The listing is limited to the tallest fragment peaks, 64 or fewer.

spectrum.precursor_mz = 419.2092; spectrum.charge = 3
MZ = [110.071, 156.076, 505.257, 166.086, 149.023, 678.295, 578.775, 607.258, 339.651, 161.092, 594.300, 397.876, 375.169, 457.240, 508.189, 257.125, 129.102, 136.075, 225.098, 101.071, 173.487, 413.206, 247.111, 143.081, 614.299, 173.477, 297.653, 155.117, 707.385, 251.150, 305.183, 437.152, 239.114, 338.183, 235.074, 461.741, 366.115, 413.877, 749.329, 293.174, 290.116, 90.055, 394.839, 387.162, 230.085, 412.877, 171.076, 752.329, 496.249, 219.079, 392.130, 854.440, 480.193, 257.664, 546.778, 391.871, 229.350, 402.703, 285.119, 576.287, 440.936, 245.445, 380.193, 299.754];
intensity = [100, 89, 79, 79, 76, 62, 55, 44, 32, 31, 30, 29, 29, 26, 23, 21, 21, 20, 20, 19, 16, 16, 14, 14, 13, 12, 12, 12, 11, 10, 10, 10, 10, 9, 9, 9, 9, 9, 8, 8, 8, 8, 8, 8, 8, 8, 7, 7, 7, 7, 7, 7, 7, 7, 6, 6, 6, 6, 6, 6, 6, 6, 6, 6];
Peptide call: VM[Oxidation]SSQLHSLTH
Reliability: 0.99
PTMs: oxidation on M2 | Molecular formula: C52H86N16O18S | Theoretical neutral mass: 1254.6027 Da | Precursor mass error: +2.5 ppm | Intensity explained: 43% | Cleavages seen: 8 of 10 | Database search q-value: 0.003 | From protein: Neuroguidin (NGDN, Q8NEJ9) | Residues: 264-274 | Precursor neutral mass: 1254.606 Da
Peak annotations: 101.07 imm. Q, 110.07 imm. H, 156.08 y1, 239.11 y2-H2O, 247.11 b2, 257.13 y2, 297.65 y5++, 338.18 int. LHS, 397.88 parent-CH4SO+++, 413.21 parent-H2O+++, 457.24 y4, 461.74 y8++, 496.25 y9-H2O++, 505.26 y9++, 546.78 y10-CH4SO++, 576.29 y5-H2O, 578.78 y10++, 594.30 y5, 707.39 y6

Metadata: The biological source of the sample is Homo sapiens. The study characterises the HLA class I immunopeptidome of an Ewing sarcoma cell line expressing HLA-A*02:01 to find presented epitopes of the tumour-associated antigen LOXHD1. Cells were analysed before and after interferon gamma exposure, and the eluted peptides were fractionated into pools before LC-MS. Sample details: run type: fraction series; strain: SK-N-MC expressing HLA-A*02:01; material: cells; health: Ewing sarcoma; treatment: interferon gamma; dose: 100 IU/mL; time: 24 h; extract: HLA class I peptides (bb7.2 immunoprecipitation); fraction: 4. Which protease was used? None; the peptides were measured undigested. Spectra from Orbitrap Fusion, fragmentation method HCD.